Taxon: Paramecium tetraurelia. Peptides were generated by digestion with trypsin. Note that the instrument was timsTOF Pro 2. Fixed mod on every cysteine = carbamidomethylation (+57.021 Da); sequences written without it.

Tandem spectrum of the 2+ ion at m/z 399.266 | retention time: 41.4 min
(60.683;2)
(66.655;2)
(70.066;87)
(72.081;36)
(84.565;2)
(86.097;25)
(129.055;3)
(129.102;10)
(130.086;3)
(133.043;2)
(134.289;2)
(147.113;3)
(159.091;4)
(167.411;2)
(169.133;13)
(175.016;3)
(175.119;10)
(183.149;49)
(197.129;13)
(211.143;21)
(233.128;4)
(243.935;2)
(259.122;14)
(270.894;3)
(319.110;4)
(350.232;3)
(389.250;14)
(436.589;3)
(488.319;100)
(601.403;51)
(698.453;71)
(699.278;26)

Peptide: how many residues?
The peptide has 7 residues.

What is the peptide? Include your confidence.
  VPIVTLR, probability 0.99

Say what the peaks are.
175.119,y1
389.250,y3
488.319,y4
601.403,y5
698.453,y6
197.129,b2
169.133,a2
183.149,internal-PI-CO
211.143,internal-PI
70.066,imm P
72.081,imm V
86.097,imm L/I

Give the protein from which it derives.
H-type lectin domain-containing protein (GSPATT00031567001, A0BS19), residues 254 to 260 (shared; other genes: 1).

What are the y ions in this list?
y1, y3, y4, y5 and y6.

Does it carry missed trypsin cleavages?
None present.